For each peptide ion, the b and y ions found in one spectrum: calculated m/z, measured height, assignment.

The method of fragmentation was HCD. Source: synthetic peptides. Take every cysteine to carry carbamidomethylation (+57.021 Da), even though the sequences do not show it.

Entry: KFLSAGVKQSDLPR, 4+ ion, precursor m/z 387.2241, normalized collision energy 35
136.589 (8) = y2²⁺;
175.119 (65) = y1;
193.132 (2) = y3²⁺;
272.172 (100) = y2;
276.171 (7) = b2;
385.256 (31) = y3;
389.255 (12) = b3;
416.258 (1) = b8²⁺;
422.238 (12) = y7²⁺;
471.772 (2) = y8²⁺;
476.287 (11) = b4;
480.287 (2) = b9²⁺;
500.283 (13) = y4;
523.803 (2) = b10²⁺;
535.801 (3) = y10²⁺;
547.324 (5) = b5;
579.317 (2) = y11²⁺;
581.317 (6) = b11²⁺;
587.315 (15) = y5;
604.345 (5) = b6;
703.414 (6) = b7;
715.373 (21) = y6;
831.509 (2) = b8;
843.468 (6) = y7

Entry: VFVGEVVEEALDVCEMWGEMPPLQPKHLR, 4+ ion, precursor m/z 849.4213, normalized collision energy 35
175.119 (20) = y1;
247.144 (28) = b2;
288.203 (7) = y2;
325.708 (2) = y5²⁺;
346.213 (5) = b3;
403.234 (2) = b4;
425.262 (10) = y3;
494.806 (17) = y8²⁺;
532.277 (16) = b5;
543.333 (100) = y9²⁺;
553.357 (2) = y4;
608.853 (8) = y10²⁺;
631.345 (18) = b6;
650.410 (49) = y5;
701.885 (11) = y12²⁺;
730.413 (7) = b7;
778.468 (12) = y6;
794.924 (5) = y13²⁺;
859.456 (6) = b8;
860.445 (4) = y14²⁺;
891.552 (4) = y7;
988.605 (29) = y8;
1004.981 (3) = y16²⁺;
1059.536 (9) = b10;
1085.658 (62) = y9;
1172.620 (2) = b11;
1216.698 (7) = y10;
1287.647 (4) = b12;
1345.741 (4) = y11;
1402.762 (11) = y12

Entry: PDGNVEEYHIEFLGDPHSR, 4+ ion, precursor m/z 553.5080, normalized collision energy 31
175.119 (5) = y1;
200.109 (9) = y3²⁺;
213.087 (8) = b2;
248.635 (100) = y4²⁺;
262.151 (8) = y2;
270.108 (3) = b3;
306.148 (1) = y5²⁺;
334.659 (2) = y6²⁺;
384.151 (4) = b4;
391.201 (3) = y7²⁺;
399.210 (13) = y3;
436.555 (1) = y11³⁺;
464.735 (1) = y8²⁺;
483.220 (2) = b5;
490.909 (2) = y12³⁺;
496.263 (22) = y4;
521.217 (5) = b9²⁺;
577.759 (1) = b10²⁺;
609.960 (1) = y15³⁺;
611.290 (3) = y5;
612.262 (1) = b6;
642.281 (8) = b11²⁺;
654.328 (4) = y11²⁺;
668.311 (9) = y6;
715.815 (7) = b12²⁺;
781.395 (4) = y7;
858.381 (8) = b15²⁺;
864.902 (3) = y14²⁺;
914.437 (2) = y15²⁺;
928.464 (2) = y8;
1041.427 (2) = b9

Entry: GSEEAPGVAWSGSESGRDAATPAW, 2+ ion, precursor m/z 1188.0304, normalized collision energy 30
145.061 (6) = b2;
205.097 (18) = y1;
274.103 (8) = b3;
276.134 (30) = y2;
373.187 (100) = y3;
403.146 (16) = b4;
474.183 (10) = b5;
571.236 (4) = b6;
628.257 (6) = b7;
727.326 (27) = b8;
798.363 (16) = b9;
944.458 (10) = y9;
951.442 (39) = y19²⁺;
984.442 (5) = b10;
1031.490 (20) = y10;
1071.474 (3) = b11;
1128.496 (3) = b12;
1160.533 (9) = y11;
1247.565 (10) = y12;
1304.587 (37) = y13;
1391.619 (71) = y14;
1577.698 (53) = y15;
1648.735 (62) = y16;
1747.803 (5) = y17;
1759.752 (3) = b18;
1804.825 (8) = y18;
1901.878 (41) = y19

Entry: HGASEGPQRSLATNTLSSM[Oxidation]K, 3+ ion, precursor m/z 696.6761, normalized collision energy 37
147.113 (53) = y1;
195.088 (100) = b2;
266.125 (28) = b3;
294.148 (23) = y2;
381.180 (22) = y3;
468.212 (19) = y4;
560.778 (17) = b11²⁺;
596.297 (37) = b12²⁺;
646.821 (15) = b13²⁺;
703.842 (70) = b14²⁺;
754.366 (56) = b15²⁺;
854.424 (19) = b17²⁺

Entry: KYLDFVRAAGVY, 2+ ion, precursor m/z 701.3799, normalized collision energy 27
182.081 (36) = y1;
281.150 (3) = y2;
292.166 (18) = b2;
405.250 (10) = b3;
497.279 (2) = b8²⁺;
520.277 (24) = b4;
532.798 (12) = b9²⁺;
561.309 (15) = b10²⁺;
610.843 (51) = b11²⁺;
636.346 (13) = y6;
667.345 (4) = b5;
735.415 (15) = y7;
766.413 (3) = b6;
882.483 (42) = y8;
922.515 (3) = b7;
997.510 (55) = y9;
1064.589 (7) = b9;
1110.594 (100) = y10;
1121.610 (10) = b10;
1273.658 (73) = y11

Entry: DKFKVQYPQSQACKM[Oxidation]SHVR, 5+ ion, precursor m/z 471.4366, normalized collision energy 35
175.119 (100) = y1;
206.127 (10) = y3²⁺;
244.129 (30) = b2;
249.643 (4) = y4²⁺;
274.187 (50) = y2;
309.684 (6) = b5²⁺;
311.818 (6) = y7³⁺;
323.160 (5) = y5²⁺;
335.497 (8) = y8³⁺;
373.713 (6) = b6²⁺;
387.208 (41) = y6²⁺;
391.198 (30) = b3;
407.194 (7) = y10³⁺;
407.880 (4) = b10³⁺;
411.246 (33) = y3;
450.566 (3) = b11³⁺;
455.245 (61) = b7²⁺;
467.223 (53) = y7²⁺;
482.231 (47) = y12³⁺;
498.278 (71) = y4;
502.742 (64) = y8²⁺;
503.771 (28) = b8²⁺;
519.293 (19) = b4;
566.771 (6) = y9²⁺;
567.801 (11) = b9²⁺;
570.287 (4) = b14³⁺;
610.287 (29) = y10²⁺;
618.361 (6) = b5;
645.314 (31) = y5;
674.316 (13) = y11²⁺;
722.843 (12) = y12²⁺;
746.420 (12) = b6;
773.409 (13) = y6;
909.483 (19) = b7;
933.439 (4) = y7;
1004.476 (4) = y8

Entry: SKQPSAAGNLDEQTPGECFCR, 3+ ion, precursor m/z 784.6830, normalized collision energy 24
175.119 (3) = y1;
216.134 (8) = b2;
335.150 (2) = y2;
344.193 (9) = b3;
463.186 (62) = y7²⁺;
513.710 (9) = y8²⁺;
599.315 (3) = b6;
599.789 (3) = b12²⁺;
642.249 (7) = y4;
642.261 (7) = y10²⁺;
663.818 (7) = b13²⁺;
670.352 (3) = b7;
714.342 (21) = b14²⁺;
756.316 (5) = y12²⁺;
771.291 (4) = y5;
828.313 (5) = y6;
841.416 (3) = b9;
925.365 (100) = y7;
1004.928 (6) = y18²⁺;
1026.413 (14) = y8;
1069.527 (7) = b11;
1154.472 (3) = y9;
1198.570 (4) = b12;
1326.628 (5) = b13;
1398.541 (4) = y11;
1427.676 (10) = b14

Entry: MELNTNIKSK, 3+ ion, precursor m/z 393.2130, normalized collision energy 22
147.113 (8) = y1;
234.145 (10) = y2;
261.090 (31) = b2;
295.187 (2) = y5²⁺;
345.711 (5) = y6²⁺;
362.240 (9) = y3;
402.732 (21) = y7²⁺;
459.274 (100) = y8²⁺;
475.324 (9) = y4;
488.217 (2) = b4;
523.796 (70) = y9²⁺;
589.265 (1) = b5;
589.367 (9) = y5;
690.414 (17) = y6;
804.457 (17) = y7

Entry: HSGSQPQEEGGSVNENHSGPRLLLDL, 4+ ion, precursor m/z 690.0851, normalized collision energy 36
132.102 (5) = y1;
225.098 (26) = b2;
247.129 (6) = y2;
249.109 (1) = b5²⁺;
282.120 (6) = b3;
297.635 (3) = b6²⁺;
361.664 (2) = b7²⁺;
369.152 (16) = b4;
426.186 (4) = b8²⁺;
497.210 (100) = b5;
560.827 (2) = y10²⁺;
594.263 (6) = b6;
682.370 (2) = y12²⁺;
722.322 (12) = b7;
739.392 (6) = y13²⁺;
754.377 (1) = y21³⁺;
788.926 (2) = y14²⁺;
832.442 (3) = y15²⁺;
839.535 (6) = y7;
851.364 (5) = b8;
860.952 (4) = y16²⁺;
889.463 (12) = y17²⁺;
896.556 (16) = y8;
953.984 (5) = y18²⁺;
983.588 (24) = y9;
1018.506 (5) = y19²⁺;
1120.647 (11) = y10;
1234.690 (8) = y11;
1363.733 (4) = y12;
1477.776 (7) = y13;
1576.844 (2) = y14

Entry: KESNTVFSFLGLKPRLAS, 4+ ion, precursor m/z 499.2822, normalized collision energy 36
106.050 (4) = y1;
177.087 (1) = y2;
258.145 (3) = b2;
272.166 (1) = y5²⁺;
280.637 (5) = b5²⁺;
330.172 (2) = b6²⁺;
336.214 (1) = y6²⁺;
345.177 (2) = b3;
392.756 (1) = y7²⁺;
421.266 (11) = y8²⁺;
445.931 (2) = y12³⁺;
446.272 (2) = y4;
459.220 (9) = b4;
477.808 (18) = y9²⁺;
543.325 (30) = y5;
551.343 (23) = y10²⁺;
560.267 (56) = b5;
594.859 (42) = y11²⁺;
668.393 (100) = y12²⁺;
671.420 (14) = y6;
717.927 (3) = y13²⁺;
784.504 (6) = y7;
841.525 (30) = y8;
954.609 (8) = y9;
1101.678 (2) = y10;
1188.710 (1) = y11